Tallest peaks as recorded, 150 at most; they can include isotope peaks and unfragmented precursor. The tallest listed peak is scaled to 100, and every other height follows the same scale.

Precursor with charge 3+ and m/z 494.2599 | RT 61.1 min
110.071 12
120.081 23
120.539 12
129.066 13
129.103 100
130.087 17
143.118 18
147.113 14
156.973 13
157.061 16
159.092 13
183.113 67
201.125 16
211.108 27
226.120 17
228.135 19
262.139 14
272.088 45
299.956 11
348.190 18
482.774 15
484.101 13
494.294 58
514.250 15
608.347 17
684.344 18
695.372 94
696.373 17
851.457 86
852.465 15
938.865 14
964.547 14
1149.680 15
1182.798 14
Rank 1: LNSSDLGVSAFKDK
Confidence: very strong, 99%
Other contenders: n/a
Elemental formula: C64H105N17O23 | Intensity explained: 57% | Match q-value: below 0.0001 | Observed mass: 1479.758 Da | Order taken from the database: S3-D5, G7-V8, A10-K12
Identified fragments: 120.081 is immonium F, 129.103 is y1-H2O, 130.087 is y1-NH3, 147.113 is y1, 211.108 is b2-NH3, 228.135 is b2, 262.139 is y2, 348.190 is y6^2, 482.774 is y9^2, 608.347 is y5, 684.344 is y13^2, 695.372 is y6, 696.373 is y6+i, 851.457 is y8, 852.465 is y8+i, 964.547 is y9

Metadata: Species listed for the study: Escherichia coli and Bacillus subtilis subsp. subtilis 6051-HGW. Conditions of this sample: strain: ATCC 6051; material: cells; medium: Bacillus minimal medium with glucose; treatment: glucose-2-13C labeling; dose: 0% 13C2 glucose (natural abundance). Cleavage enzyme: trypsin. The peptide ions were fragmented by HCD; the mass spectrometer was Q Exactive Plus.